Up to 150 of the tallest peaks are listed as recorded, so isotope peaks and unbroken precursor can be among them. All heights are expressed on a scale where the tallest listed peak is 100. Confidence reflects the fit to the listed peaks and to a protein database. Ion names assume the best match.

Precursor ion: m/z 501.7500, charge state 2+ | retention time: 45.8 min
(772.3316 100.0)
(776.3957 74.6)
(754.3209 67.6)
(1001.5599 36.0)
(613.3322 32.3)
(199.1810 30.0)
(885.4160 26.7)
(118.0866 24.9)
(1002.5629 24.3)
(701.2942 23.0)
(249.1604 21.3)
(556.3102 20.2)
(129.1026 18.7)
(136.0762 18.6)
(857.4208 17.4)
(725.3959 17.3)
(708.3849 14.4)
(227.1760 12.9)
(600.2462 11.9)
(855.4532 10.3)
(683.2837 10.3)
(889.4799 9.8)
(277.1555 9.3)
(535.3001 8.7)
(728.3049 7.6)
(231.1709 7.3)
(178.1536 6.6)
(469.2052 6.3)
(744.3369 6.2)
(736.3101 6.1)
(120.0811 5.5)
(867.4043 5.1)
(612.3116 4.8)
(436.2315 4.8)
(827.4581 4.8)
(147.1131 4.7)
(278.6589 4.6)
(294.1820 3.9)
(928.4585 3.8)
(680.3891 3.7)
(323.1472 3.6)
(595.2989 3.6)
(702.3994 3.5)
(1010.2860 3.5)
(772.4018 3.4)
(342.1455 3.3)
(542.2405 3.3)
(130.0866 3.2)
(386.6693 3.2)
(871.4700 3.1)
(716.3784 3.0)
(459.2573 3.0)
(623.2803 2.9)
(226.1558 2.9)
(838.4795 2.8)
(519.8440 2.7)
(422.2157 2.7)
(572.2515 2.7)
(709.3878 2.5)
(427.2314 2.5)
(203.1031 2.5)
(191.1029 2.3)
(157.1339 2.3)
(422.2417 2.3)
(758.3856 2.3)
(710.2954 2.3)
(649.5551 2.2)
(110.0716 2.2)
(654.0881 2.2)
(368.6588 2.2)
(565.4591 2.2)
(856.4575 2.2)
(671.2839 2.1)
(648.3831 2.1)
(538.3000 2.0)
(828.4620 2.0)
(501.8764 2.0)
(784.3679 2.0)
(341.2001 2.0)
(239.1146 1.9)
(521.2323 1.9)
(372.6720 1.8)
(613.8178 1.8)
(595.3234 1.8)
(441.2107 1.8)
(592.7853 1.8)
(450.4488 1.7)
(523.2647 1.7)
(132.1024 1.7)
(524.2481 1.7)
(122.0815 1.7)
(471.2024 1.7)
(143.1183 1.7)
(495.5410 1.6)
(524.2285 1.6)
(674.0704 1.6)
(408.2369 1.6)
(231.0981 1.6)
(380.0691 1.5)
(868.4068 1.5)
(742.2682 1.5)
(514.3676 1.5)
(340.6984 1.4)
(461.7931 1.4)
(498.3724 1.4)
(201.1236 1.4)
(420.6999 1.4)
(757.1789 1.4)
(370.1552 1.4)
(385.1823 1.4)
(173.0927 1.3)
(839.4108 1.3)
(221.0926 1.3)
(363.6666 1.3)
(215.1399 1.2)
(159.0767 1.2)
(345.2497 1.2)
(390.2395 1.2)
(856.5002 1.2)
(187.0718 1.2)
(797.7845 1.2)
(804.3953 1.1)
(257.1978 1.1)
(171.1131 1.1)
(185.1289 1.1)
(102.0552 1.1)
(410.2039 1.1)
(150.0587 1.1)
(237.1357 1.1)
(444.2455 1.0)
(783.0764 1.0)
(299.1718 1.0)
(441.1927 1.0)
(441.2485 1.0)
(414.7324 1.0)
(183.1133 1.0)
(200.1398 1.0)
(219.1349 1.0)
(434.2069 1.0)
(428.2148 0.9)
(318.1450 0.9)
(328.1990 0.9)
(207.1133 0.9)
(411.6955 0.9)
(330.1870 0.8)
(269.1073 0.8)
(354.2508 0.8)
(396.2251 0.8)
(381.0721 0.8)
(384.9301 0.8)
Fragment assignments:
mz,ion
118.0866,y1 +V
231.1709,y2 +I
772.4018,y7
231.0981,b2 +TE
469.2052,b4 +TH
600.2462,b5 +M
701.2942,b6 +T
772.3316,b7 +A
386.6693,b7++
885.4160,b8 +I
683.2837,b6-H2O
342.1455,b6-H2O++
754.3209,b7-H2O
867.4043,b8-H2O
434.2069,b8-H2O++
203.1031,a2
441.2107,a4
572.2515,a5
744.3369,a7
857.4208,a8
370.1552,int(THM)
441.1927,int(HMTA)
471.2024,int(THMT)
102.0552,imm(E)
110.0716,imm(H)
868.4068,b8-H2O isotope
Shortlist:
1) TETHMTAIV 99%
Share of listed intensity explained: 36%
Bonds covered: 6 of 8
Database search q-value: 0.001
Source protein: ATP-citrate synthase (ACLY, P53396)

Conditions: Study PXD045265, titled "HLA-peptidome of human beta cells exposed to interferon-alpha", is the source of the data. Taxonomy: Homo sapiens. The sample: strain: ECN90 beta-cell line; material: pancreatic beta cells; treatment: interferon-alpha; fraction: odd HPLC fractions pool. Peptides analyzed as is, no protease digest. The instrument used was Q Exactive HF.